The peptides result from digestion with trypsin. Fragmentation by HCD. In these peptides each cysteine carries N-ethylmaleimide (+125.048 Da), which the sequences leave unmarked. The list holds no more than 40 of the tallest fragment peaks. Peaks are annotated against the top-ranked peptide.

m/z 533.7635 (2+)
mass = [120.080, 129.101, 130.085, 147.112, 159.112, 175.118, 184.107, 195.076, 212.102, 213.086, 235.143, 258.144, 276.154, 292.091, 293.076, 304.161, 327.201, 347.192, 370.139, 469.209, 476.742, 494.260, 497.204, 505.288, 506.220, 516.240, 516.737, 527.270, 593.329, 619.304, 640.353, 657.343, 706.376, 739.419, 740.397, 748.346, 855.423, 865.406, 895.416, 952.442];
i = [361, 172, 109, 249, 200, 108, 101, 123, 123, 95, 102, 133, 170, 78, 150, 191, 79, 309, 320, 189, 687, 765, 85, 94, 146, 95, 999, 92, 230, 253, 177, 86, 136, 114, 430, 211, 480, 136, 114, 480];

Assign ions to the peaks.
494.260,y4
476.742,y8^2
855.423,y7
740.397,y6
120.080,Imm-F
347.192,y3
147.112,y1
593.329,y5
129.101,y1-18
276.154,y2
258.144,y2-18
195.076,b2-17
212.102,b2
130.085,y1-17
184.107,a2
213.086,internal PD

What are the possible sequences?
NPDFVFAEK
Est. probability: 99%

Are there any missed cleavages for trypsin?
No site was missed.

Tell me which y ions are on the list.
y1, y2, y3, y4, y5, y6, y7 and y8.